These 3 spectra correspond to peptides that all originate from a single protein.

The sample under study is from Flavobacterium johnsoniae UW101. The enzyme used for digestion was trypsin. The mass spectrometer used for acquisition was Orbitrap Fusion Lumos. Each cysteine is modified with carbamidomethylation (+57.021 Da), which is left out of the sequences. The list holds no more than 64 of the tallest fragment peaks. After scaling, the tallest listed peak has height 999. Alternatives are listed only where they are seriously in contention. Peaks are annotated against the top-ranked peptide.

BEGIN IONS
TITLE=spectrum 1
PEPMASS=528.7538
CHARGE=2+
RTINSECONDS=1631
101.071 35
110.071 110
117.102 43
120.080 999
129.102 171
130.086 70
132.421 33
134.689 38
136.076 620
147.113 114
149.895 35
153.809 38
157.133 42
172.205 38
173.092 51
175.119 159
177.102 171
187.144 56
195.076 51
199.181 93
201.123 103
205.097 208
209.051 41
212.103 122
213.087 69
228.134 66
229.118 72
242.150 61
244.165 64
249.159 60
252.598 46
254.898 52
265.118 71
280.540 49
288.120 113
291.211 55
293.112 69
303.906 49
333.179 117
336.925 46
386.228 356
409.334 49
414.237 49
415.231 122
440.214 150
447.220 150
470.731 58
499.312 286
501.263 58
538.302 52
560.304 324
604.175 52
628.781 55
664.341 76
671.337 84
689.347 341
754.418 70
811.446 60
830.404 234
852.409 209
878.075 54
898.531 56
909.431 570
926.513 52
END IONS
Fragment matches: 147.113 y1 +K, 333.179 y3 +GE, 447.220 y4 +N, 560.304 y5 +L, 689.347 y6 +E, 852.409 y7 +Y, 909.431 y8 +G, 205.097 b2 +FG, 129.102 y1-H2O, 130.086 y1-NH3, 671.337 y6-H2O, 177.102 a2, 228.134 LN internal, 265.118 YE-CO internal, 293.112 YE internal, 120.080 Imm-F, 136.076 Imm-Y
Rank 1: FGYELNGEK (confident, 99%)

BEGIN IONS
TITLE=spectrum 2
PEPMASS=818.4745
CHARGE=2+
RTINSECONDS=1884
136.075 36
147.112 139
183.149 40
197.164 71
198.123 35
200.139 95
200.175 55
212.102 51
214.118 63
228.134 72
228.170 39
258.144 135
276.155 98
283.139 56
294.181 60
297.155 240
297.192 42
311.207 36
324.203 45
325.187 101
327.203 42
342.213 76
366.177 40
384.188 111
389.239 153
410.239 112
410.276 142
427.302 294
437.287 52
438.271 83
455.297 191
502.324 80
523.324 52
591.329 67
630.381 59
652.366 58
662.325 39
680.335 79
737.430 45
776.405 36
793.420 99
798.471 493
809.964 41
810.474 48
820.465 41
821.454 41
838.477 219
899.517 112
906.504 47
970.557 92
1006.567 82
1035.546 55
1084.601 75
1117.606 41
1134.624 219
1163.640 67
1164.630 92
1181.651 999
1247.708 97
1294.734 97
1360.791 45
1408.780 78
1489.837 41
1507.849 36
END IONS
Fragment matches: 147.112 y1 +K, 276.155 y2 +E, 389.239 y3 +L, 502.324 y4 +I, 630.381 y5 +Q, 798.471 y7 +PA, 899.517 y8 +T, 970.557 y9 +A, 1084.601 y10 +N, 1181.651 y11 +P, 591.329 y11++, 1294.734 y12 +L, 1408.780 y13 +N, 1507.849 y14 +V, 228.170 b2 +KV, 342.213 b3 +N, 455.297 b4 +L, 737.430 b7 +PNA, 838.477 b8 +T, 1006.567 b10 +PA, 1134.624 b11 +Q, 1247.708 b12 +I, 1360.791 b13 +L, 1489.837 b14 +E, 258.144 y2-H2O, 1163.640 y11-H2O, 1164.630 y11-NH3, 324.203 b3-H2O, 325.187 b3-NH3, 437.287 b4-H2O, 438.271 b4-NH3, 820.465 b8-H2O, 821.454 b8-NH3, 1117.606 b11-NH3, 200.175 a2, 427.302 a4, 809.964 precursor-NH3++, 200.139 NL-CO internal, 212.102 PN internal, 214.118 VN internal, 228.134 NL internal, 283.139 PNA internal, 297.155 PAQ internal, 327.203 VNL internal, 384.188 PNAT internal, 410.239 PAQI internal, 523.324 PAQIL internal, 652.366 PAQILE internal
Rank 1: KVNLPNATPAQILEK (confident, 99%)

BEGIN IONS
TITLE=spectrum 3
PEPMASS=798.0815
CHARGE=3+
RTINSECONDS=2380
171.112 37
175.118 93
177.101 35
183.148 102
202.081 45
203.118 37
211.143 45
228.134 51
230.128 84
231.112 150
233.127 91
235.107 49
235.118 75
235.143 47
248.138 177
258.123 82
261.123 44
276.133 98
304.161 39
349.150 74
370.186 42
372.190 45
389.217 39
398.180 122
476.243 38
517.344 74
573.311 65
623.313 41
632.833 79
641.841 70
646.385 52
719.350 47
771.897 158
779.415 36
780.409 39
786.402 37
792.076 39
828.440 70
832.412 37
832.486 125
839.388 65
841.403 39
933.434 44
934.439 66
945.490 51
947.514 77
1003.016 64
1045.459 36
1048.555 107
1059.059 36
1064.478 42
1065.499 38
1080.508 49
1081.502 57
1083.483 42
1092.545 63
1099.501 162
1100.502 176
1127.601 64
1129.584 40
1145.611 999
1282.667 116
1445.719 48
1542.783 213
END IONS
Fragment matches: 175.118 y1 +R, 517.344 y4 +IKT, 646.385 y5 +E, 832.486 y7 +SV, 1048.555 y9 +TD, 1145.611 y10 +P, 573.311 y10++, 1282.667 y11 +H, 641.841 y11++, 1542.783 y13 +PY, 771.897 y13++, 828.440 y14++ +L, 945.490 y16++ +SF, 276.133 b2 +QF, 389.217 b3 +I, 1445.719 b12, 1127.601 y10-H2O, 632.833 y11-H2O++, 258.123 b2-H2O, 372.190 b3-NH3, 719.350 b6-H2O, 1092.545 b9-H2O, 248.138 a2, 792.076 precursor-H2O+++, 183.148 LP-CO internal, 202.081 NS internal, 211.143 LP internal, 228.134 IN internal, 233.127 PY-CO internal, 235.107 SF internal, 235.118 HP internal, 261.123 PY internal, 349.150 NSF internal, 398.180 PYH internal
Rank 1: QFINSFLPYHPTDSVEIKTR (confident, 99%)
Likely also present: GFTANKNEAFPIPYSEFNNTK (3+), giving 476.243 y4, 623.313 y5, 839.388 y7, 933.434 b9, 1080.508 b10, 1099.501 y9

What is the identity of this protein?
Saccharopine dehydrogenase (NADP(+), L-lysine-forming) (Fjoh_1364, A5FK66).

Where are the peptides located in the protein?
QFINSFLPYHPTDSVEIKTR (283-302), KVNLPNATPAQILEK (328-342), FGYELNGEK (364-372).

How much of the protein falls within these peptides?
Together they cover 44 out of 454 residues (10%).